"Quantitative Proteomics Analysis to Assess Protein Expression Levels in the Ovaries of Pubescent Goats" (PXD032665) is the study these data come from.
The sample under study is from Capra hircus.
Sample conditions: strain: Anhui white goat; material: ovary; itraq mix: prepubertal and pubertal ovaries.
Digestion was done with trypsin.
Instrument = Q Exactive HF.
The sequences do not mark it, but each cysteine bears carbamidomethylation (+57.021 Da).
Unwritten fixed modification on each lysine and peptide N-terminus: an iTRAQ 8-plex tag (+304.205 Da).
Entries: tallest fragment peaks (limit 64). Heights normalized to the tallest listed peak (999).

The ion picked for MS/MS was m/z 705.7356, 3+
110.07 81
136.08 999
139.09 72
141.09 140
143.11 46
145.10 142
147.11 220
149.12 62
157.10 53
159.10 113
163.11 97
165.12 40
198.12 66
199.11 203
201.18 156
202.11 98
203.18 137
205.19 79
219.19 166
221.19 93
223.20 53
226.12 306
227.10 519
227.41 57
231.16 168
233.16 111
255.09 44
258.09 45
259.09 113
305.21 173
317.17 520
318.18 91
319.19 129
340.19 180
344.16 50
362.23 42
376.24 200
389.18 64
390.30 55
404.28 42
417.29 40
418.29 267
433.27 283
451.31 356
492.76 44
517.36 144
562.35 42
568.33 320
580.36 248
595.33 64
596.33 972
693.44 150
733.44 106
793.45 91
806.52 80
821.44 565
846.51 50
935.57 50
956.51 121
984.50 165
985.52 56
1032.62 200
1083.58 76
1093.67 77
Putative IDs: {"AGYPQYVPEILEK": "99%"}
Elemental formula: C85[13C]14H155N21[15N]2O27 | Calculated mass: 2114.1873 Da | Matched intensity: 59% | Bond coverage: 11 of 12 | Measured neutral mass: 2114.185 Da | Order not shown by the fragments: P4-Q5
Ions assigned:
110.07 81 unknown
136.08 999 imm(Y)
139.09 72 unknown
141.09 140 unknown
143.11 46 unknown
145.10 142 unknown
147.11 220 unknown
149.12 62 unknown
157.10 53 unknown
159.10 113 unknown
163.11 97 unknown
165.12 40 unknown
198.12 66 unknown
199.11 203 PE-28 internal
201.18 156 unknown
202.11 98 unknown
203.18 137 unknown
205.19 79 unknown
219.19 166 unknown
221.19 93 unknown
223.20 53 unknown
226.12 306 PQ internal
227.10 519 PE internal
227.41 57 unknown
231.16 168 unknown
233.16 111 unknown
255.09 44 unknown
258.09 45 unknown
259.09 113 unknown
305.21 173 tag ion
317.17 520 unknown
318.18 91 unknown
319.19 129 unknown
340.19 180 PEI internal
344.16 50 unknown
362.23 42 unknown
376.24 200 b1
389.18 64 unknown
390.30 55 unknown
404.28 42 unknown
417.29 40 unknown
418.29 267 unknown
433.27 283 b2
451.31 356 y1
492.76 44 unknown
517.36 144 unknown
562.35 42 y2-18
568.33 320 a3
580.36 248 y2
595.33 64 unknown
596.33 972 b3
693.44 150 y3
733.44 106 unknown
793.45 91 a5
806.52 80 y4
821.44 565 b5
846.51 50 unknown
935.57 50 y5
956.51 121 a6
984.50 165 b6
985.52 56 unknown
1032.62 200 y6
1083.58 76 b7
1093.67 77 unknown